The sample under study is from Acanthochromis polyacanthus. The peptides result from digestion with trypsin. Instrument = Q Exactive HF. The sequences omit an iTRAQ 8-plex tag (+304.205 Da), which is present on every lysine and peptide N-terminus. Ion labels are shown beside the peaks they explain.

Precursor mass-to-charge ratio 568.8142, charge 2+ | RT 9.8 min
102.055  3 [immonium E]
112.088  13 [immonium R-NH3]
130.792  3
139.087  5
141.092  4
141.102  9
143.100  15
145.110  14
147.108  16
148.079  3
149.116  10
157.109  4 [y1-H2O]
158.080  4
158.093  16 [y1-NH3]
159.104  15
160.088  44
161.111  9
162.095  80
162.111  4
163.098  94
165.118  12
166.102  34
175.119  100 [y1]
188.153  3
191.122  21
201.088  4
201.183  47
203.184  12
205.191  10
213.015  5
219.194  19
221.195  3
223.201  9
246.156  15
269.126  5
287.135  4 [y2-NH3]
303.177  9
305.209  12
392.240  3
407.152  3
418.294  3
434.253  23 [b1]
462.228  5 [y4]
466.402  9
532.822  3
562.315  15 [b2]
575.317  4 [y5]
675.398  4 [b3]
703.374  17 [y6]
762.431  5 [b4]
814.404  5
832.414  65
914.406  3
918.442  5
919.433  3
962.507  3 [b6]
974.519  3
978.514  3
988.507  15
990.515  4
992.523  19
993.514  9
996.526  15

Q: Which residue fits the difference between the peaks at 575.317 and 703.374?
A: Difference 128.057, in line with glutamine (Q) (residue mass 128.059).

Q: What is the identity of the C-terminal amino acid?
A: Arginine, R.

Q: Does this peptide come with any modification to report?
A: No, nothing to report.

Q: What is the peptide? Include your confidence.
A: EQLSAER
Certainty: confident